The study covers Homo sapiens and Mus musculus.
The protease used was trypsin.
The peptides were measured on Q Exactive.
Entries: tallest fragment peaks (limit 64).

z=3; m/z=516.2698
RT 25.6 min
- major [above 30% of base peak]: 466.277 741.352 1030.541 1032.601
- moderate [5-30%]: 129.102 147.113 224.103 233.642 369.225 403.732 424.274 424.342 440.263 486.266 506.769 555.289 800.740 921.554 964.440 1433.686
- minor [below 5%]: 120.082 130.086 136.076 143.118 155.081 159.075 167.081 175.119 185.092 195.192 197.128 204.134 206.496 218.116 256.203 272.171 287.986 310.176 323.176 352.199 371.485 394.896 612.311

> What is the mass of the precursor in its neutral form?
1545.788 Da, where the mass equals 3 times (m/z − 1.00728).

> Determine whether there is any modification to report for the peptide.
Yes, the peptide has deamidation on N5.

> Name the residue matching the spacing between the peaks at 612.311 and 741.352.
The residue matching the gap of 129.041 is glutamate (E), residue mass 129.043.

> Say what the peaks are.
y1 +R 175.12; y2 +P 272.17; y3 +P 369.23; y4 +P 466.28; y4++ 233.64; y8++ 403.73; b4 440.26; b5 +N(deam) 555.29; b6 +G 612.31; b7 +E 741.35; y3-NH3 352.20; b10-H2O 964.44; internal PG 155.08; internal PS-H2O 167.08; internal PS 185.09; internal VP 197.13

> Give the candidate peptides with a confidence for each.
- RPSVN(deam)GEPGSVPPPR, 99%